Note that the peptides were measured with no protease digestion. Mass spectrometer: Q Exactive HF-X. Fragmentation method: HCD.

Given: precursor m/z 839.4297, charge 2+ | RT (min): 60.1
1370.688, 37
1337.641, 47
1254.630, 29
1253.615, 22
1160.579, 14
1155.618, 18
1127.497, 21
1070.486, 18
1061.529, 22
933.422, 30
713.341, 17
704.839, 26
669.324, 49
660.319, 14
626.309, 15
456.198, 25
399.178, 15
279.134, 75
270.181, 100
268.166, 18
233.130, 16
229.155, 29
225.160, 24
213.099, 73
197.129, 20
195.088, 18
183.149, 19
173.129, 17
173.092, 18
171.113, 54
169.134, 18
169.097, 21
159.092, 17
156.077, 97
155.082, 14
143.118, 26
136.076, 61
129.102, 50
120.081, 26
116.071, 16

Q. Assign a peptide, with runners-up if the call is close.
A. GLVAPLGHGYSGLGWGH
Confidence: confident, 99%

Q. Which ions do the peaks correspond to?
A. 156.077 y1, 213.099 y2, 399.178 y3, 456.198 y4, 626.309 y6, 713.341 y7, 933.422 y9, 1070.486 y10, 1127.497 y11, 1337.641 y13, 669.324 y13 2+, 704.839 y14 2+, 171.113 b2, 270.181 b3, 195.088 y2-H2O, 660.319 y13-H2O 2+, 143.118 a2, 169.097 internal AP, 268.166 internal VAP, 136.076 immonium Y, 159.092 immonium W